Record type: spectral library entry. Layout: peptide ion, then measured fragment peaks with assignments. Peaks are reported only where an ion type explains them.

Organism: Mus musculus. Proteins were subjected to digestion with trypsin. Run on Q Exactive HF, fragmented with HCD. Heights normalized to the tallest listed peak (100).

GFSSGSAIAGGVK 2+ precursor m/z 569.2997
[120.08,92] "immonium F",
[129.07,9] "internal AG",
[129.10,43] "y1-H2O",
[130.09,15] "y1-NH3",
[147.11,23] "y1",
[177.10,100] "a2",
[205.10,28] "b2",
[216.10,7] "internal GSA",
[274.12,9] "b3-H2O",
[292.13,10] "b3",
[360.22,12] "y4",
[431.26,30] "y5",
[544.34,14] "y6",
[615.38,9] "y7",
[702.41,15] "y8",
[759.43,17] "y9",
[846.47,32] "y10",
[933.50,29] "y11"
Confidence in the match: confident, 99%